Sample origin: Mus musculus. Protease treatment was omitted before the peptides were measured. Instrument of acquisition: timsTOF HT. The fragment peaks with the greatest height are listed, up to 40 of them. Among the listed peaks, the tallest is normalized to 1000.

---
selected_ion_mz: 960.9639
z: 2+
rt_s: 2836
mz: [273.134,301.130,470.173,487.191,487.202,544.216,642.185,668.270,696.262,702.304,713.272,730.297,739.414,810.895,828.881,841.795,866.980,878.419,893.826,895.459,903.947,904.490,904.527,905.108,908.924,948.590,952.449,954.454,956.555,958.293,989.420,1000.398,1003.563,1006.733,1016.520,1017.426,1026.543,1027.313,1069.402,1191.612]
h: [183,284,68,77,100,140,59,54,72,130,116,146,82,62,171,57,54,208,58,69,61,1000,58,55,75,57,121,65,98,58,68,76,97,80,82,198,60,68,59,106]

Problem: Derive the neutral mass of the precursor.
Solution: The expression (m/z − 1.00728) × 2 evaluates to 1919.913 Da.

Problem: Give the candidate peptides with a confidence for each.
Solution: NWGEGWGMVPSDRALVF
Match probability: 99%
Alternatives: none

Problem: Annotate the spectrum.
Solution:
273.134 a2
301.130 b2
470.173 b4-NH3
487.191 b4
544.216 b5
702.304 a6
713.272 b6-NH3
730.297 b6
810.895 y15^2
828.881 b15^2
878.419 b16^2
903.947 y16^2
904.490 y8
952.449 prec-NH3^2
1000.398 b9-NH3
1003.563 y9
1017.426 b9
1191.612 y11

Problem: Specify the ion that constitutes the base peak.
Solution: The peak at m/z 904.490 comes from y8, that is, the last 8 residues (PSDRALVF), charge 1+.

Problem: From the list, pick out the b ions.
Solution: b2, b4, b5, b6, b9, b15 and b16.

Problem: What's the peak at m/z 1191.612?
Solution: The ion y11 accounts for m/z 1191.612: the last 11 residues (GMVPSDRALVF), charge 1+.